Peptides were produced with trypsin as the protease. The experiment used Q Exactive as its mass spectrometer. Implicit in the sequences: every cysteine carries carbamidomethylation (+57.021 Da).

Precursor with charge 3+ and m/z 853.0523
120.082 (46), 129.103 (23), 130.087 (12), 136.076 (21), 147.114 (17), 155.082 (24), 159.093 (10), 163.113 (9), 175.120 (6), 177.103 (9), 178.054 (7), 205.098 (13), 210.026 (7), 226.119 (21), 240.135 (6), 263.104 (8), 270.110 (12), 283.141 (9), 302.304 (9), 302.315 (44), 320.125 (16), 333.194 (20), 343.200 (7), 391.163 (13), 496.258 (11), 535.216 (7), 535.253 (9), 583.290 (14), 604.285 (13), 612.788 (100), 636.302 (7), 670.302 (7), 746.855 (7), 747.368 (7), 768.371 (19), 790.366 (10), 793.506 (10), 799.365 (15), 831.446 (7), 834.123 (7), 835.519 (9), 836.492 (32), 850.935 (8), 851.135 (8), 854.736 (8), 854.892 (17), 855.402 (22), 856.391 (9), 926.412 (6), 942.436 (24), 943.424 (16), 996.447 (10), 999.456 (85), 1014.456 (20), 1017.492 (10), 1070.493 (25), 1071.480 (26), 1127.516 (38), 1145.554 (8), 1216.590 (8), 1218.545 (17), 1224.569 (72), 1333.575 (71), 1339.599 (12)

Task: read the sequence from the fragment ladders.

The precursor at m/z 853.0523, charge 3+, has a neutral mass of 2556.135 Da.

The y ions, taken from the C-terminus, build up from water plus a proton (19.018):
y1 147.114: +128.096 = K
y2 333.194: +186.080 = W
y3 496.258: +163.064 = Y
y4 583.290: +87.032 = S
y6 768.371: +185.081 = a gap that fits A + N, or G + Q (order open)
y7 855.402: +87.031 = S
y8 942.436: +87.034 = S
y9 999.456: +57.020 = G
y10 1070.493: +71.037 = A
y11 1127.516: +57.023 = G
y12 1224.569: +97.053 = P
y13 1339.599: +115.030 = D
Last y ion to MH+: 1217.54 = a stretch of undetermined residues

b ions: N-terminus first, starting mass one proton (1.007):
b? 535.253: +534.246 = a stretch of undetermined residues
b? 636.302: +101.049 = T
b? 799.365: +163.063 = Y
b? 856.391: +57.026 = G
b? 943.424: +87.033 = S
b? 1014.456: +71.032 = A
b? 1071.480: +57.024 = G
b? 1218.545: +147.065 = F
b? 1333.575: +115.030 = D

So far the sequence reads [534.246 Da]TYGSAGFDPGAGSS[185.081 Da]SYWK, with masses in place of the unread parts.

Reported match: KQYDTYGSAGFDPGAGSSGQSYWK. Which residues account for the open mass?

KQYD accounts for the 534.246 gap (calc. 534.244).
GQ accounts for the 185.081 gap (calc. 185.080).
Total: 2556.119 Da calculated, 2556.135 Da from the precursor.

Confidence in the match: 0.99
Peaks accounted for: 612.788 y12^2+, 999.456 y9, 1224.569 y12, 1333.575 b12, 120.082 imm. F, 1127.516 y11, 1071.480 b10, 1070.493 y10, 942.436 y8, 155.082 internal-PG, 129.103 y1-18, 855.402 y7, 136.076 imm. Y, 226.119 internal-PGA, 333.194 y2, 1014.456 b9, 768.371 y6, 147.114 y1, 1218.545 b11, 943.424 b8, 320.125 internal-GFD, 799.365 b6, 583.290 y4, 391.163 internal-AGFD, 205.098 internal-GF, 130.087 y1-17, 1339.599 y13, 270.110 internal-DPG, 496.258 y3, 996.447 b9-18, 159.093 imm. W, 856.391 b7, 177.103 internal-GF-28, 535.253 b4, 283.141 y4-18^2+, 263.104 internal-FD, 670.302 y13^2+, 636.302 b5, 240.135 b2-17